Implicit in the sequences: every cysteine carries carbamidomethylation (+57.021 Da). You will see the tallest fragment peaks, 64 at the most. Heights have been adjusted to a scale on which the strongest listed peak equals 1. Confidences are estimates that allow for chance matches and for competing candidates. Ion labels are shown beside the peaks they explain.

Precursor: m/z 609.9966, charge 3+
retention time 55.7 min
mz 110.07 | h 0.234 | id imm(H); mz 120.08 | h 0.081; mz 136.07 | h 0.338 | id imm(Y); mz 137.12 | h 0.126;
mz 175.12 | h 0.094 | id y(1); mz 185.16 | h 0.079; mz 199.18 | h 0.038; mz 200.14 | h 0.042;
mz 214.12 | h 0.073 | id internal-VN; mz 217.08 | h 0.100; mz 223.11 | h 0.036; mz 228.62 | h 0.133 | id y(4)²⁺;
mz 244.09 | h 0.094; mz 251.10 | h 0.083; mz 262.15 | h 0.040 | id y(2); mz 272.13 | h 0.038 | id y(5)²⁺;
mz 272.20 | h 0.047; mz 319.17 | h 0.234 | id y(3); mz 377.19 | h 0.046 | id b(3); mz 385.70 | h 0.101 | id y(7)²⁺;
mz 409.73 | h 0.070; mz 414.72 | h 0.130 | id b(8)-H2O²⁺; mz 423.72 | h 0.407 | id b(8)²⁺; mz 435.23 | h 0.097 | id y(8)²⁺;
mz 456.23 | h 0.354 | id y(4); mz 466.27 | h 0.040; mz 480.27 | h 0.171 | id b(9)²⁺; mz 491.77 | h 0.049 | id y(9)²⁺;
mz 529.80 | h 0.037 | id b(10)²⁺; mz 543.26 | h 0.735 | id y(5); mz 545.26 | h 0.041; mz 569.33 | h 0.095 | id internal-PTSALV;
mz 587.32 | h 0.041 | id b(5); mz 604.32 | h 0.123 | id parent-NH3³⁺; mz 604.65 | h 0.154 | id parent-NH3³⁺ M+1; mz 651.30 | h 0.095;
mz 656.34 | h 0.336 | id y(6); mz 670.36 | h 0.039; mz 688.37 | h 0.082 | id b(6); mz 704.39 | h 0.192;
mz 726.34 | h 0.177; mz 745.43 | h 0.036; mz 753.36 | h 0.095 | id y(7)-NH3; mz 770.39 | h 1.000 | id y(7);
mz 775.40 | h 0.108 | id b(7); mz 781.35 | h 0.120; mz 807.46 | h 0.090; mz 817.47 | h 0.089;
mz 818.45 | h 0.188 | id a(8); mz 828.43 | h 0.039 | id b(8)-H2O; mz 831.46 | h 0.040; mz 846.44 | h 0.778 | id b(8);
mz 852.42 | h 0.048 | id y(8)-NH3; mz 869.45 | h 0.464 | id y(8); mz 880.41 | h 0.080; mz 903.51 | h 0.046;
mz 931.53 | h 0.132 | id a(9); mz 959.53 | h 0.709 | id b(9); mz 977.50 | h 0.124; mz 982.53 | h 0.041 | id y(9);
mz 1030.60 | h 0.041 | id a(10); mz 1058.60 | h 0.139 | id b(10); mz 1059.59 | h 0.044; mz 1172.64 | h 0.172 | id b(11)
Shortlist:
  GYRLPTSALVNLSHGSR (prob. 0.99)
Modified residues: none
Precursor error: -3.9 ppm
Explained intensity: 80%
Bond coverage: 13 of 16
Protein match: 5'-3' exoribonuclease 1 (XRN1, Q8IZH2)
Species: Homo sapiens
Residues whose order the peaks leave open: G1-R3, L4-P5

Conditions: Organism(s): Homo sapiens. Sample conditions: extract: whole proteome; method: triplex SILAC (light/medium/heavy), basic reversed-phase fractionation, Q Exactive; silac mix: light lenalidomide 1 uM, medium lenalidomide 10 uM, heavy DMSO; fraction: 21. Proteins were proteolysed with trypsin. These are HCD spectra.